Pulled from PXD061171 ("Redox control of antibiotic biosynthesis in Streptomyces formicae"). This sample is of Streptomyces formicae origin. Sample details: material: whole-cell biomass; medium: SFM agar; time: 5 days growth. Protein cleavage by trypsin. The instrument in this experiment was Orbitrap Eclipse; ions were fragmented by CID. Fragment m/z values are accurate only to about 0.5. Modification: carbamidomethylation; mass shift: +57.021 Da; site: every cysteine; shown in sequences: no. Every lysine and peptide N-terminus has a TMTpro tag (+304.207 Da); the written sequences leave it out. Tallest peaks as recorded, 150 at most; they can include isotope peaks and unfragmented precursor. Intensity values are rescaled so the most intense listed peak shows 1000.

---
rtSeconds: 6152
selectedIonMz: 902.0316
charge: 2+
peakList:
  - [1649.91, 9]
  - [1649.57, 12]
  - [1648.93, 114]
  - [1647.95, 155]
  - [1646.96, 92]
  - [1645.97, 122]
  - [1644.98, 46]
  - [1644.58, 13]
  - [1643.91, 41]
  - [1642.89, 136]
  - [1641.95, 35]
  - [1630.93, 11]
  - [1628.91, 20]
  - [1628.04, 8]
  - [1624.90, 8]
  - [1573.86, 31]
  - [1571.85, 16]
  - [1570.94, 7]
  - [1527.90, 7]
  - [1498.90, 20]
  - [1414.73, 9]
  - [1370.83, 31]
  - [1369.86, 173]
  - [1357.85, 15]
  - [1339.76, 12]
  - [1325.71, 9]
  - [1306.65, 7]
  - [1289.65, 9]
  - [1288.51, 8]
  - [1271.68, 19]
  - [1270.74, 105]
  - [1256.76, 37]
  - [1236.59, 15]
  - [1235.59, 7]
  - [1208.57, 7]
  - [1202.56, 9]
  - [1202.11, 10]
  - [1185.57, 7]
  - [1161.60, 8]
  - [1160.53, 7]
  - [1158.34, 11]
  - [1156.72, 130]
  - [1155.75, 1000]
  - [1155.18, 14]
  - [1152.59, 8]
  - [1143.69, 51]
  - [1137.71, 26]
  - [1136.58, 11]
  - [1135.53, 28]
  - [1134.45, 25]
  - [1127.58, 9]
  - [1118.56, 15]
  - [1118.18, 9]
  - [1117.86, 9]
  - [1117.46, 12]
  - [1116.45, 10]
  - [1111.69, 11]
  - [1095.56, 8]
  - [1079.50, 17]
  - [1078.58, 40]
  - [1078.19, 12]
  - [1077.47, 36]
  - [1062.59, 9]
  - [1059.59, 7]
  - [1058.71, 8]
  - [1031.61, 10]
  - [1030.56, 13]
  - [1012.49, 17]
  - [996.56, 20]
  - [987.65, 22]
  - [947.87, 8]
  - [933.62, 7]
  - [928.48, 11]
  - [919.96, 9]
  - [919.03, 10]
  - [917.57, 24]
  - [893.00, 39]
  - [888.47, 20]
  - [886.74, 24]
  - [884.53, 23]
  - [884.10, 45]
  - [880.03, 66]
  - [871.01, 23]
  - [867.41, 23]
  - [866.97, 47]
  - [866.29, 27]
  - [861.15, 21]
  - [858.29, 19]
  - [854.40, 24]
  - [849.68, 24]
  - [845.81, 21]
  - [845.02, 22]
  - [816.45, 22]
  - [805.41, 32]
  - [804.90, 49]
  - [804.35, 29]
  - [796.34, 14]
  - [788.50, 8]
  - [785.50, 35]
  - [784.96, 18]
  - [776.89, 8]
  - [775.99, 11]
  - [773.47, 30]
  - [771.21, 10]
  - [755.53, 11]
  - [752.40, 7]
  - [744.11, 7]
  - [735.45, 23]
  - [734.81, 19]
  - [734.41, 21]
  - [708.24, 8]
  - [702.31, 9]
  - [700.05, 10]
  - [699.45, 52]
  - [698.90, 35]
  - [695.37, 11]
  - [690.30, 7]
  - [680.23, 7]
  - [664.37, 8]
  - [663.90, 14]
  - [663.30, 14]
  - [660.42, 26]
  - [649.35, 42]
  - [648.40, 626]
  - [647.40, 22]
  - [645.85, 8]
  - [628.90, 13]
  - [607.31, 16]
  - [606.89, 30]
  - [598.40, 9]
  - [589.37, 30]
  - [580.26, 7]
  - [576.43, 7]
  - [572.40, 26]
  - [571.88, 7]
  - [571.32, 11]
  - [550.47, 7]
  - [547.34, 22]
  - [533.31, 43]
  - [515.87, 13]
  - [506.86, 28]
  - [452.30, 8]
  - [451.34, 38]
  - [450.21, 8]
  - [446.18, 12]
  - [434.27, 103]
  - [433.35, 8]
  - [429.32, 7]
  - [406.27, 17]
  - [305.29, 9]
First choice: EVDPATLLLTGLTR - high, 99%
Modified residues: only the fixed ones; Chemical formula: C74[13C]7H140N18[15N]2O25; Monoisotopic mass: 1802.0474 Da; Backbone bonds with an ion: 8 of 13; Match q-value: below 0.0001; Residues whose order the peaks leave open: P4-A5, T10-R14
Peaks accounted for:
434.27  b1
533.31  b2
547.34  y5
648.40  b3
649.35  b3 iso1
660.42  y6
773.47  y7
816.45  b5
886.74  y8
893.00  precursor-H2O(2+)
917.57  b6
987.65  y9
1137.71  y11-H2O
1143.69  b8
1155.75  y11
1156.72  y11 iso1
1256.76  b9
1270.74  y12
1271.68  y12 iso1
1369.86  y13
1370.83  y13 iso1